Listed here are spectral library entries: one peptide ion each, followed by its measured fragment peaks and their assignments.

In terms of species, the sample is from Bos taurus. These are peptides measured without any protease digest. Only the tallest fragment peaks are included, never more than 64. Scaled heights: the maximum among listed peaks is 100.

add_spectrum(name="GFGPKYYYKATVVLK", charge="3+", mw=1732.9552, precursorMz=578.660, mass=[106.0495,110.0709,120.0804,129.1020,130.0857,136.0754,147.1124,177.1018,226.1545,260.1964,552.8587,559.3802,572.9836,630.4157,640.9683,665.0984,674.3564,688.3556,701.3821,719.1770,758.5131,764.8802,774.1630,778.3266,785.9128,792.5054,813.3895,818.4539,976.4545,1175.5854,1529.8696,1677.9349,1709.8055,1733.9542,1985.0087,2056.9690], relInt=[1.1,1.3,2.9,17.9,1.5,4.2,4.0,3.1,1.0,1.7,1.2,1.3,1.5,5.4,1.7,1.9,1.5,1.5,1.5,1.5,2.3,1.5,1.5,1.1,1.3,1.0,4.0,1.2,6.4,3.3,14.4,3.6,3.0,100.0,5.6,7.3], ann=["","","imm F","y1-H2O","y1-NH3","imm Y","y1","a2","","y2","","y5","prec-NH3+++","y6","","","","b12++","","","y7","","","","b14-NH3++","","b7","","b8","b10","y13","","","prec","",""])
Reliability: firm, 99%

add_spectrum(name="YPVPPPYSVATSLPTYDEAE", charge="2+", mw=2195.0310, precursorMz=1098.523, mass=[136.0753,148.0599,171.1122,181.0964,199.1069,201.0859,219.0968,245.0757,261.1222,279.0965,316.1125,344.1585,360.1892,362.1690,408.1378,455.2276,457.2420,463.1648,477.1957,479.1743,542.2585,578.2442,588.2261,590.2812,606.2384,623.3148,626.2274,641.3265,649.2795,659.2636,677.2748,678.3530,712.3633,719.3248,795.4027,806.3137,813.4071,824.3279,882.4316,900.4424,901.4436,917.4729,937.4100,985.5311,995.5170,1000.5114,1013.5270,1071.5470,1154.5820,1158.5719,1172.5963,1176.5879,1223.6045,1241.6207,1259.6241,1336.6875,1344.7125,1354.6985,1372.7086,1489.7208,1552.7900,1570.8116,1733.8757,1835.8317], relInt=[6.1,4.2,2.7,5.0,5.3,2.0,5.8,4.9,4.5,4.6,5.5,5.1,3.7,3.6,7.6,6.8,1.9,2.2,35.1,4.3,2.3,7.6,5.5,2.3,28.0,5.5,4.4,10.2,3.0,4.4,18.7,3.3,9.3,2.1,5.5,6.7,9.7,69.8,6.3,3.7,7.5,2.2,11.5,3.9,19.3,15.9,15.8,17.9,4.2,2.0,13.9,14.2,16.1,23.6,20.7,5.5,9.1,37.0,100.0,2.7,3.3,5.5,3.4,2.8], ann=["imm Y","y1","int. VA","int. PT-H2O","int. PT","y2-H2O","y2","int. DE","b2","int. YD","int. DEA","int. PTY-H2O","b3","int. PTY","int. YDE","int. PPPY","b4","y4","int. PTYD","int. YDEA","int. PPPYS","","","","int. PTYDE","","y5","int. PPPYSV","","","int. PTYDEA","","","","","y7-H2O","","y7","","","b8","","y8","","","b9","","b10","b11-H2O","","b11","","","b12-H2O","b12","","a13","b13-H2O","b13","","b15-H2O","b15","b16",""])
Reliability: firm, 99%

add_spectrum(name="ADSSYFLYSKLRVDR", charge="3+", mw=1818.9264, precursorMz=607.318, mass=[129.1020,136.0755,141.0656,147.0761,159.0761,175.1187,187.0709,256.0920,274.1029,315.1294,325.1136,343.1238,533.2930,583.9695,596.0925,618.3807,646.3762,649.3746,715.3980,733.4215,743.4227,774.4219,806.4746,814.4632,817.9379,832.4781,834.4692,873.5226,875.4511,987.5414,1036.5870,1107.1179,1149.6705,1204.6837,1213.1971,1278.7098,1296.7384,1381.7567,1441.7598,1459.7528,1459.8013,1494.8345,1528.8268,1543.9010,1546.8329,1593.9037,1597.8359,1615.8475,1633.8650,1674.9380,1690.9420,1692.9714,1730.8751,1748.8914,1757.9823,1779.9967,1783.8962,1801.9120,1819.0386,1819.9163,2018.0591,2183.2195,2212.2346,2230.1409], relInt=[2.8,2.4,3.6,2.1,4.4,3.4,8.8,1.4,2.3,1.4,1.6,3.0,7.1,1.4,1.4,1.5,2.5,1.3,1.7,6.6,1.5,2.3,2.0,2.0,3.7,2.0,2.9,2.2,2.8,12.5,11.2,1.9,22.5,3.4,6.1,1.8,60.9,3.1,2.9,1.5,55.2,9.0,2.2,3.0,43.3,16.1,2.6,12.0,100.0,5.4,2.3,8.5,8.1,32.4,1.9,19.4,3.5,20.9,13.5,35.3,3.4,1.8,11.2,21.9], ann=["","imm Y","","","a2","y1","b2","b3-H2O","b3","","","b4-H2O","","","","","","","","","","","","","","","","y7","","","y8","","y9","","","","y10","","","","y11","","y12-H2O","","y12","","","y13-H2O","y13","","","","y14-H2O","y14","","","","","","","","","",""])
Reliability: firm, 99%

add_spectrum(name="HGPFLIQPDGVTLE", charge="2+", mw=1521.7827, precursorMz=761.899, mass=[101.0707,102.0545,110.0710,120.0801,123.0913,129.1016,136.0754,140.1178,147.1121,148.0596,187.1432,199.1793,200.1384,212.1024,215.1380,223.1540,251.1490,259.1635,261.1426,270.1073,283.1425,341.1803,369.1742,452.2124,465.2806,552.2922,596.7913,599.2836,659.6818,665.3752,710.9277,730.3588,793.4346,796.2081,823.4453,829.5870,833.0521,846.4686,849.6815,874.9443,885.4219,961.4975,995.4988,1000.0941,1005.5152,1020.2471,1023.5053,1062.5378,1064.5582,1074.5819,1109.5330,1121.5621,1128.0729,1147.0839,1154.5688,1161.6014,1192.5725,1211.5830,1244.6466,1262.6495,1300.6333,1318.9597,1495.7963,2203.1062], relInt=[18.7,10.3,79.3,82.3,16.8,57.6,49.7,64.6,10.9,9.9,19.5,15.3,15.1,20.8,23.7,10.3,19.0,9.3,13.7,9.7,10.3,11.8,10.3,17.8,9.2,15.3,10.9,9.4,12.1,42.9,9.0,17.6,100.0,9.6,15.2,8.8,9.5,8.8,14.8,8.7,10.8,63.3,19.4,8.6,25.1,10.3,8.7,34.7,10.1,22.7,21.6,9.4,11.1,11.8,8.7,49.9,10.2,10.1,29.9,34.6,14.5,12.5,8.5,20.8], ann=["imm Q","imm E","imm H","imm F","","","","","","y1","","","","","","","","","y2","int. PDG","","","int. PDGV","","","b5","","","","b6","","y7","b7","","","","","","","","","","","","b9","","","b10","","","","","","","","b11","","","b12-H2O","b12","","","",""])
Reliability: firm, 99%